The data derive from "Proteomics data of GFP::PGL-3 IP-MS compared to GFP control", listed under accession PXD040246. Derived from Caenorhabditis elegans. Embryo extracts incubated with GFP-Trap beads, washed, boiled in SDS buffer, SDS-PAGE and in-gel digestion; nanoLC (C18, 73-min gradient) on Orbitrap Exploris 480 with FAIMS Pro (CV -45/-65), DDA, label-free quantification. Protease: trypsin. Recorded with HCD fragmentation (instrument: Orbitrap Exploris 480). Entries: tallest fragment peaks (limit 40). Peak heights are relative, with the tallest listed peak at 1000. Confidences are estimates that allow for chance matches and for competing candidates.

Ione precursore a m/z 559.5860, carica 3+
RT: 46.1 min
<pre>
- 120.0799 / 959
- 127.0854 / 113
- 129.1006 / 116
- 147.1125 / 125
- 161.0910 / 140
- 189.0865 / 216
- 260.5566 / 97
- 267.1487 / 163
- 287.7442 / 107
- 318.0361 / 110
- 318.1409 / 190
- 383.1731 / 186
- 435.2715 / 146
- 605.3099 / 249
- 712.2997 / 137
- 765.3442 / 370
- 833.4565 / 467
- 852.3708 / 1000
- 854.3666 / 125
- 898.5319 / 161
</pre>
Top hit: TSFFDNISC(+57.02)ESLEK (confidence 90%)
Chemical formula: C72H109N17O27S
Theoretical neutral mass: 1675.7400 Da
Precursor error: -2.3 ppm
Explained intensity: 71%
Bond coverage: 6 of 13
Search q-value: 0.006
Source protein: Protein LSM14 homolog car-1 (car-1, Q9XW17)
Position in protein: 233-246
Observed mass: 1675.736 Da
Peak assignments:
| m/z | ion |
|---|---|
| 120.0799 | imm(F) |
| 129.1006 | y1-H2O |
| 147.1125 | y1 |
| 161.0910 | a2 |
| 189.0865 | b2 |
| 318.1409 | b3-H2O |
| 383.1731 | y6²⁺ |
| 605.3099 | y5 |
| 712.2997 | b6 |
| 765.3442 | y6 |
| 852.3708 | y7 |